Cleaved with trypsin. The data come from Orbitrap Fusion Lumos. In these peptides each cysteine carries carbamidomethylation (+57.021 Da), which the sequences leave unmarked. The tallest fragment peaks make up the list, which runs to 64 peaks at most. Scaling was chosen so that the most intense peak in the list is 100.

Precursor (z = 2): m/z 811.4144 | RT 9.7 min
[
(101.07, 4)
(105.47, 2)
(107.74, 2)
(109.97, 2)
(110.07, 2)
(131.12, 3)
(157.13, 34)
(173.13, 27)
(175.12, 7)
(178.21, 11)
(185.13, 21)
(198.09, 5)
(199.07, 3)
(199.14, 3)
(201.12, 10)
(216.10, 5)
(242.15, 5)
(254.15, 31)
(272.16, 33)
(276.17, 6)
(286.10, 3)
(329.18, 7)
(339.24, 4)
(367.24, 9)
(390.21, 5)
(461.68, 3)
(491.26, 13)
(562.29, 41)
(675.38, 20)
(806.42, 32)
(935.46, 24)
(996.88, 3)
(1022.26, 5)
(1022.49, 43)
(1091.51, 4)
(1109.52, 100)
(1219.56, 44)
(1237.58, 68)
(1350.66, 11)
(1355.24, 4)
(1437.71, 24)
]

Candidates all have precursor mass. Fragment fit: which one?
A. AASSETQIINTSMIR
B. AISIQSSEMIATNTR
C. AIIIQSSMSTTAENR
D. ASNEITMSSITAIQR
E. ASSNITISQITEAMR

Option B, AISIQSSEMIATNTR. Per candidate, the matched b and y ions number 1 for A, 15 for B, 3 for C, 1 for D and 2 for E.

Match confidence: very strong
Peaks accounted for:
* 1109.52 = y10
* 1237.58 = y11
* 1219.56 = y11-H2O
* 1022.49 = y9
* 562.29 = y5
* 157.13 = a2
* 272.16 = b3
* 806.42 = y7
* 254.15 = b3-H2O
* 173.13 = internal-IS-CO
* 935.46 = y8
* 1437.71 = y13
* 185.13 = b2
* 675.38 = y6
* 491.26 = y4
* 1350.66 = y12
* 201.12 = internal-IS
* 367.24 = b4-H2O
* 329.18 = internal-SIQ
* 175.12 = y1
* 276.17 = y2
* 390.21 = y3
* 216.10 = internal-QS
* 242.15 = internal-IQ
* 198.09 = internal-QS-H2O
* 1091.51 = y10-H2O
* 101.07 = imm. Q